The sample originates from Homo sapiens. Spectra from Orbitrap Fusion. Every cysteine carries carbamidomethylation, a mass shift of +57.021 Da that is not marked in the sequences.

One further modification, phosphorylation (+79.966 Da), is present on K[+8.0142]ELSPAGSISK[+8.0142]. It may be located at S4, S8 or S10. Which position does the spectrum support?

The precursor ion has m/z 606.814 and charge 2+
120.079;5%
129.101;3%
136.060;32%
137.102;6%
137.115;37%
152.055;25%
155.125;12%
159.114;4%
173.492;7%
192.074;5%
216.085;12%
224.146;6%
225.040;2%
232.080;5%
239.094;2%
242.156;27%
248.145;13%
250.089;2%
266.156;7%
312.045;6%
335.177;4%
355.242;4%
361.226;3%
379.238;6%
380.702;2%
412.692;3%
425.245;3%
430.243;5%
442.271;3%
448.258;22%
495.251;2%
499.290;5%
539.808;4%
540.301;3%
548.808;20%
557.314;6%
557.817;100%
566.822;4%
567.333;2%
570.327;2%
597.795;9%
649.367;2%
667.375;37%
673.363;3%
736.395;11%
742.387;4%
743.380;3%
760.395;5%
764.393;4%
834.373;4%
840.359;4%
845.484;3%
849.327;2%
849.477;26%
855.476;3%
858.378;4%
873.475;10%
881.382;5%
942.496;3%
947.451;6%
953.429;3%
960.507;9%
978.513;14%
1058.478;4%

So it is S4: K[+8.0142]ELS[+79.9663]PAGSISK[+8.0142]. Agreement with y4 at 442.271, y5 at 499.290 and y7 at 667.375 is found for S4 but not for S8. Fits S4, not S10: y2 at 242.156, y5 at 499.290 and y7 at 667.375.

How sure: confident
Ions assigned: p-98^2+ = 557.82; y7 = 667.38; y1-18 = 137.12; y2 = 242.16; y9-98 = 849.48; b4-98 = 448.26; y10-98 = 978.51; b2-18 = 248.15; y1 = 155.13; y8-98 = 736.40; b9-98 = 873.48; b10-98 = 960.51; p-18^2+ = 597.80; b2 = 266.16; b3 = 379.24; y2-18 = 224.15; y9 = 947.45; b8-98 = 760.40; y5 = 499.29; b8-18 = 840.36; b8 = 858.38; b10 = 1058.48; y3 = 355.24; y8 = 834.37; b7-98 = 673.36; y4 = 442.27; b3-18 = 361.23; y4-17 = 425.25; y6 = 570.33; y7-18 = 649.37; b8-98^2+ = 380.70